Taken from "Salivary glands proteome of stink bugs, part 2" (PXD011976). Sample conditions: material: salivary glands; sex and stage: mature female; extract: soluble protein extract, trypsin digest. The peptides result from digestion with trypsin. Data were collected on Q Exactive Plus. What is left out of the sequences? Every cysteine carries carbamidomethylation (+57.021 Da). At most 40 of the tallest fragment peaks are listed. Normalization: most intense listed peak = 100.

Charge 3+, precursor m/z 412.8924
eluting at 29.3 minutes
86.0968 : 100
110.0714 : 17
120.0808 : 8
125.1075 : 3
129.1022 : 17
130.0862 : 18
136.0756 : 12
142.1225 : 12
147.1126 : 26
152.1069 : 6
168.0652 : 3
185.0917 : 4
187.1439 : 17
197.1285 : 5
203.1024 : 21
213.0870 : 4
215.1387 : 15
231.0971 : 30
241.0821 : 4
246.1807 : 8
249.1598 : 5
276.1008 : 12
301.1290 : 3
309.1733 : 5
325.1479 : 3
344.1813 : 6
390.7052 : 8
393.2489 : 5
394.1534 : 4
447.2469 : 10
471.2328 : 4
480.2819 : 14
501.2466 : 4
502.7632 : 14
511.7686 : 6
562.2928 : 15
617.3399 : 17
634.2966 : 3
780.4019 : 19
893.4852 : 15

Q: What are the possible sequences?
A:
  LTELYHSFVK: 99%

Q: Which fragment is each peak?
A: {"86.0968": "L/I immonium", "110.0714": "H immonium", "120.0808": "F immonium", "129.1022": "y1-H2O", "130.0862": "y1-NH3", "136.0756": "Y immonium", "147.1126": "y1", "187.1439": "a2", "197.1285": "y3^2", "203.1024": "int. TE-CO", "213.0870": "int. TE-H2O", "215.1387": "b2", "231.0971": "int. TE", "246.1807": "y2", "301.1290": "int. YH", "309.1733": "y5^2", "344.1813": "b3", "390.7052": "y6^2", "393.2489": "y3", "447.2469": "y7^2", "471.2328": "int. HSFV", "480.2819": "y4", "501.2466": "int. LYHS", "502.7632": "y8-H2O^2", "511.7686": "y8^2", "562.2928": "y9^2", "617.3399": "y5", "780.4019": "y6", "893.4852": "y7"}

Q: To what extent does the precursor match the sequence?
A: m/z calculated: 412.8923. Resulting error: +0.3 ppm.

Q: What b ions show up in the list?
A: b2 and b3.